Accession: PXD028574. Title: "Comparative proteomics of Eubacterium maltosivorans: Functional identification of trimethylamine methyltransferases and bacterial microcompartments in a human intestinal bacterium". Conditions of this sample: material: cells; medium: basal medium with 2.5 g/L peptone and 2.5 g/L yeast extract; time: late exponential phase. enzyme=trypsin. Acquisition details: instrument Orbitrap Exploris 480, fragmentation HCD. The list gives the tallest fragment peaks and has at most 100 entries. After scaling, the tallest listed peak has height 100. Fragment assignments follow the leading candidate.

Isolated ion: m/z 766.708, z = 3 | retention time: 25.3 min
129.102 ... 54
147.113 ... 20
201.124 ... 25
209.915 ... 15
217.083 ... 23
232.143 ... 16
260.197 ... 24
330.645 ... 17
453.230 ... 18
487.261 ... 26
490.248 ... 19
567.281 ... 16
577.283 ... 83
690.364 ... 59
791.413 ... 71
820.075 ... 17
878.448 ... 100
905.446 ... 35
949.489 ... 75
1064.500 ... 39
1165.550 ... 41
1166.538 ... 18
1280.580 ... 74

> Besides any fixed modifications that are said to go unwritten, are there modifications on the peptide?
Negative.

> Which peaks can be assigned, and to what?
* 129.102 = y1-H2O
* 147.113 = y1
* 201.124 = b2
* 217.083 = internal DT
* 260.197 = y2
* 453.230 = b8 2+
* 490.248 = y4
* 567.281 = b10 2+
* 577.283 = y5
* 690.364 = y6
* 791.413 = y7
* 878.448 = y8
* 905.446 = b8
* 949.489 = y9
* 1064.500 = y10
* 1165.550 = y11
* 1280.580 = y12

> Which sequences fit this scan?
LSKNQYNGIDTDASTISDDLK
Confidence in the match: 99%

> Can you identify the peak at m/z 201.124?
Identity of m/z 201.124: b2 - the first 2 residues (LS), charge 1+.

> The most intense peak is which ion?
m/z: 878.448 | Ion: y8 | Description: the last 8 residues (STISDDLK), charge 1+

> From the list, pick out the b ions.
b2, b8 and b10.

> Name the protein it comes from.
dTDP-glucose 4,6-dehydratase (rfbB, A0A4P9C7T4), residues 279 to 299.